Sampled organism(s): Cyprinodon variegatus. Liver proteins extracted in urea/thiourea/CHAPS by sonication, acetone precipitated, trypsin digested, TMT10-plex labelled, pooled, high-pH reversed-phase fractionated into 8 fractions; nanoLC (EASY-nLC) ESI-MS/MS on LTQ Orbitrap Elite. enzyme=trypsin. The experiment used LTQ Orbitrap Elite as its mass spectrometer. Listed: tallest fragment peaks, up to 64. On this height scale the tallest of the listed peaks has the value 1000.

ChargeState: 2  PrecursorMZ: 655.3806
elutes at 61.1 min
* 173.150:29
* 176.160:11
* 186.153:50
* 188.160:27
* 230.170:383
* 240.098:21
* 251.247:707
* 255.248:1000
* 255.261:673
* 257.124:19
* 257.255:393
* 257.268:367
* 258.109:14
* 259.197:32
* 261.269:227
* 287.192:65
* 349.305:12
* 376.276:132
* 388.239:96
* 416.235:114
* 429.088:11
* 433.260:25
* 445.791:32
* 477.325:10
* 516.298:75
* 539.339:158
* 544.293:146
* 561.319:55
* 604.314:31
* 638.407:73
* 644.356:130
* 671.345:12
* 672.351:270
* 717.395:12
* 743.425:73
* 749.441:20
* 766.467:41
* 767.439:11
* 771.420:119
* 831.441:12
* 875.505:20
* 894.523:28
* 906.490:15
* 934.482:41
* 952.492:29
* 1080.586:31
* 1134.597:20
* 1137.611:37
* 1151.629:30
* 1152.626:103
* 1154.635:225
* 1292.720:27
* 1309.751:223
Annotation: 376.276 -> y1, 539.339 -> y2, 638.407 -> y3, 766.467 -> y4, 894.523 -> y5, 287.192 -> b1, 416.235 -> b2, 544.293 -> b3, 672.351 -> b4, 771.420 -> b5, 934.482 -> b6, 749.441 -> y4-17, 259.197 -> a1, 388.239 -> a2, 516.298 -> a3, 644.356 -> a4, 743.425 -> a5, 906.490 -> a6, 1309.751 -> p, 230.170 -> intact tag
First choice: [TMT6plex]-GEQQVYK[TMT6plex] (confidence 0.99)
Molecular formula: C53[13C]8H98N12[15N]2O17 | Calculated mass: 1308.7443 Da | Matched intensity: 34% | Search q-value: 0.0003 | Source protein: enoyl-CoA hydratase (A0A3Q2EJ81) | Location: 386-392 | Organism: Cyprinodon variegatus | Measured neutral mass: 1308.747 Da | Stretches of unproven order: none